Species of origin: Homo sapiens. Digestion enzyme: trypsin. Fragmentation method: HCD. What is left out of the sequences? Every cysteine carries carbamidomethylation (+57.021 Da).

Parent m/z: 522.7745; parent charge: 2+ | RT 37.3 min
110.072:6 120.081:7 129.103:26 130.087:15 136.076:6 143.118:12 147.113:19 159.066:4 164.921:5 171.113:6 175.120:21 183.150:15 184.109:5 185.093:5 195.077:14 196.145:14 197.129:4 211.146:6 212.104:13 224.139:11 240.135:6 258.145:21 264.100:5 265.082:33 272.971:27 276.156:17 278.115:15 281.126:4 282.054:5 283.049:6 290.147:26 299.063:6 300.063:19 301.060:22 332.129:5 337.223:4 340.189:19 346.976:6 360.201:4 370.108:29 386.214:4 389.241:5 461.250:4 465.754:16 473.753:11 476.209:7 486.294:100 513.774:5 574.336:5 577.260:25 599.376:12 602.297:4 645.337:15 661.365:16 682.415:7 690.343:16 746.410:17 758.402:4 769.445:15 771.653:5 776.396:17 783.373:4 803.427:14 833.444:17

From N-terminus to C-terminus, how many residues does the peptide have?
9 residues in total.

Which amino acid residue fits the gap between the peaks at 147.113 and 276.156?
Taking the difference yields 129.043, in agreement with glutamate (E), residue mass 129.043.

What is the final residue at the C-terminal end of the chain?
Lysine (K).

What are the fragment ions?
129.103 -> y1-18; 130.087 -> y1-17; 147.113 -> y1; 184.109 -> a2; 195.077 -> b2-17; 212.104 -> b2; 258.145 -> y2-18; 276.156 -> y2; 281.126 -> b3-18; 332.129 -> internal PSM(ox); 340.189 -> internal PIE; 389.241 -> y3; 465.754 -> y8^2; 486.294 -> y4; 513.774 -> p-18^2; 599.376 -> y5; 682.415 -> y6-64; 746.410 -> y6; 769.445 -> y7-64; 833.444 -> y7

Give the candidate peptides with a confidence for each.
NPSM(ox)IPIEK (99%)

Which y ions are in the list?
y1, y2, y3, y4, y5, y6, y7 and y8.

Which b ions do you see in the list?
b2.

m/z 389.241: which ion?
m/z 389.241 represents y3, namely the last 3 residues (IEK), charge 1+.